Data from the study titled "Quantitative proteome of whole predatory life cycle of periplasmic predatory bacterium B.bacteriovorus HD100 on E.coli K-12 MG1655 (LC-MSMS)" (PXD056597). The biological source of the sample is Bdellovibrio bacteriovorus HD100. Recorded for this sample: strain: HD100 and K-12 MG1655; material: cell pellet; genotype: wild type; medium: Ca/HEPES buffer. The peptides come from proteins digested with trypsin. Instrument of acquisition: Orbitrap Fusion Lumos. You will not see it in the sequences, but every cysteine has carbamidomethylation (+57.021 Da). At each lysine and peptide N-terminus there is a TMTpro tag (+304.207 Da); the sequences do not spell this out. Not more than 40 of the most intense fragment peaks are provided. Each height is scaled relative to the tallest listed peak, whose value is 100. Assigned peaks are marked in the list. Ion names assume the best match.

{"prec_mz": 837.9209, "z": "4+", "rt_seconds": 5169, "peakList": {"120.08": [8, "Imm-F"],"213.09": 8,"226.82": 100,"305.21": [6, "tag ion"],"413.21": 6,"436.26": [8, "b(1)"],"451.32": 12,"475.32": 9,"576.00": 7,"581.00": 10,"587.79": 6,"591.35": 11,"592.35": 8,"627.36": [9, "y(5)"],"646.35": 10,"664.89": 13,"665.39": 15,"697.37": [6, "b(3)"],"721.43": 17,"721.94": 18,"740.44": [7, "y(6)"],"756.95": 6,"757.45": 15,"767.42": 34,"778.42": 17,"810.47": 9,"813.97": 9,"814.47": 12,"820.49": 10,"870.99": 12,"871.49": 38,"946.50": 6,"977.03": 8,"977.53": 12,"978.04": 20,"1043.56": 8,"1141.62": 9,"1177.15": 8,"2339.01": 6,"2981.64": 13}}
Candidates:
1. MFNQANYTPVETSYMNLQTALVQQPR: 60%